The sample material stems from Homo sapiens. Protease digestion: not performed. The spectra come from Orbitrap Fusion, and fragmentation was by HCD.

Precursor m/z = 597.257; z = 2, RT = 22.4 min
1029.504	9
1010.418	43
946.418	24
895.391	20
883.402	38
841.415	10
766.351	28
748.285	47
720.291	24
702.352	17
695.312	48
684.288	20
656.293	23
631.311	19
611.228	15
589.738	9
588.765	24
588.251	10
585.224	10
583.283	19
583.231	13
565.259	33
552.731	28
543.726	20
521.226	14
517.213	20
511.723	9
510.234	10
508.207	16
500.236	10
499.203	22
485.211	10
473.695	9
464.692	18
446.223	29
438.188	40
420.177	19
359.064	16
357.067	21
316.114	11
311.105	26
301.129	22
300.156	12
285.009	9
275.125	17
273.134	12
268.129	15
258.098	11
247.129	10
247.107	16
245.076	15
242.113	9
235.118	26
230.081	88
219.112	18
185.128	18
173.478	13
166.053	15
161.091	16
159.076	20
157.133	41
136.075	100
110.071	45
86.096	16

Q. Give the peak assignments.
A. 110.071 H immonium, 136.075 Y immonium, 161.091 y2, 247.107 b2-CH4SO, 311.105 b2, 438.188 int YHH, 446.223 y5, 464.692 b7-H2O²⁺, 473.695 b7²⁺, 508.207 b8-H2O²⁺, 517.213 b8²⁺, 543.726 b9-H2O²⁺, 552.731 b9²⁺, 565.259 precursor-CH4SO²⁺, 583.231 a4, 583.283 y6, 585.224 int M[Oxidation]YHH, 588.251 precursor-H2O²⁺, 611.228 b4, 684.288 b5-CH4SO, 720.291 a5, 748.285 b5, 883.402 y8

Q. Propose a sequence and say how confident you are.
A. YM[Oxidation]YHHPTSAA
Probability: 99%
Probably co-isolated: ALDEAGQRSTM[Oxidation], charge 2, m/z 597.78; its peaks: 166.053 y1, 185.128 b2, 300.156 b3, 500.236 b5, 510.234 y4, 695.312 y6, 766.351 y7, 841.415 b8, 895.391 y8, 1010.418 y9